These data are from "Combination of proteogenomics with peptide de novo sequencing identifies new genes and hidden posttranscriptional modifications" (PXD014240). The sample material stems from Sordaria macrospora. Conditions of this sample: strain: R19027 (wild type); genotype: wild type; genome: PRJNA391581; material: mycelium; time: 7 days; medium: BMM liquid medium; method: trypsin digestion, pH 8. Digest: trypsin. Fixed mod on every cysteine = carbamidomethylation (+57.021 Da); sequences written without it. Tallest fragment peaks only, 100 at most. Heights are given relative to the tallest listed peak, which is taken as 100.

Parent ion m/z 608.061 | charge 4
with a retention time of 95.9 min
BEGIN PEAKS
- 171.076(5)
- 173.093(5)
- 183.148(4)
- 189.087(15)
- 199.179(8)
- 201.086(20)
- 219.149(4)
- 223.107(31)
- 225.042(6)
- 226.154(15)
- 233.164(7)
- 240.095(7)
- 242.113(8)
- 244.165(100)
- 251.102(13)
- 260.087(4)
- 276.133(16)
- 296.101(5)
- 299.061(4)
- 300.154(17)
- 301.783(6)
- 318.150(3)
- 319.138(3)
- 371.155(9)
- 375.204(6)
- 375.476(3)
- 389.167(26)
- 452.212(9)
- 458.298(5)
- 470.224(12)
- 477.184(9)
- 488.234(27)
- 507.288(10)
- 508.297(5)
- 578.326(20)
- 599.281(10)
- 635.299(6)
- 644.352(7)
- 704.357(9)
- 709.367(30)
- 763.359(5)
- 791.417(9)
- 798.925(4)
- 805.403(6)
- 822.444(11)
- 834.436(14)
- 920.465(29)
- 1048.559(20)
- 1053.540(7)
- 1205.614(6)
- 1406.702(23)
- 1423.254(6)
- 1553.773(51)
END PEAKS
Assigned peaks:
mz,ion
244.165,y2
458.298,y4
644.352,y6
791.417,y7
920.465,y8
1048.559,y9
1406.702,y13
1553.773,y14
189.087,b2
389.167,b4
488.234,b5
635.299,b6
763.359,b7
226.154,y2-H2O
171.076,b2-H2O
242.113,b3-H2O
371.155,b4-H2O
470.224,b5-H2O
173.093,int. TA
201.086,int. AE
260.087,int. SDG
276.133,int. FQ
300.154,int. AEV
ID: STAEVFQLFSDGVKEFGETLPK, 99%
Modified residues: none; Elemental formula: C111H169N25O36; Calculated mass: 2428.2162 Da; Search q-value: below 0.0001; Protein: FAD dependent oxidoreductase domain-containing protein (SMACR_02862, A0A8S8ZS38); Protein positions: 201-222; Observed mass: 2428.215 Da; Order not shown by the fragments: S1-T2, A3-E4, S10-V13, G17-E18, T19-L20, P21-K22